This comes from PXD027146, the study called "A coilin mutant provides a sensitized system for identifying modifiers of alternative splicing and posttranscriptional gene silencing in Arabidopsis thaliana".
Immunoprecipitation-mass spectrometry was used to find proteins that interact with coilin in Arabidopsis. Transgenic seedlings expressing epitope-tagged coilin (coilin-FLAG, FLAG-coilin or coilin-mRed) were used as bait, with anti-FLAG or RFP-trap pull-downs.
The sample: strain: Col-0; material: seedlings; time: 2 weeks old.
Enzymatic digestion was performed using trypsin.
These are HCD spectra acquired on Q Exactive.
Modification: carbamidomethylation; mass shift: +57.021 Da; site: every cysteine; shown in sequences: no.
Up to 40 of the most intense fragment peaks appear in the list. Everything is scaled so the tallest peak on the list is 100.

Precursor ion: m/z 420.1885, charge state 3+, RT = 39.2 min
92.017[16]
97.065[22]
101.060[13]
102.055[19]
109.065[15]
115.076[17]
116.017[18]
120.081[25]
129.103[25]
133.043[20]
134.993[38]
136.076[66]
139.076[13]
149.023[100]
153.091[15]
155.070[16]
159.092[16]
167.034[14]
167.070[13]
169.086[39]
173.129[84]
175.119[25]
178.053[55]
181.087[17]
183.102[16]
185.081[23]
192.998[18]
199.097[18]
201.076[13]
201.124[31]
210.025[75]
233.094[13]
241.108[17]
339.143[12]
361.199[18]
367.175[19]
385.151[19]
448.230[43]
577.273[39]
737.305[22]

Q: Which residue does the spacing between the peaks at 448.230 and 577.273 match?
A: That is a gap of 129.043, so it matches glutamate (E) (residue mass 129.043).

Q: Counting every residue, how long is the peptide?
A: Peptide length = 10 residues.

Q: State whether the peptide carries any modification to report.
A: Modifications to report: none.

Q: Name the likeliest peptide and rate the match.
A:
1. SIASYCESWR (prob. 99%)

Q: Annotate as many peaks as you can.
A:
immonium E	102.055
immonium C(cam)	133.043
immonium Y	136.076
immonium W	159.092
a2	173.129
y1	175.119
b2	201.124
y2	361.199
y3	448.230
y4	577.273
y5	737.305

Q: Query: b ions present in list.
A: b2.

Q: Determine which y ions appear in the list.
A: y1, y2, y3, y4 and y5.

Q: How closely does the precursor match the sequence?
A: A theoretical m/z of 420.1889 puts the error at -0.9 ppm.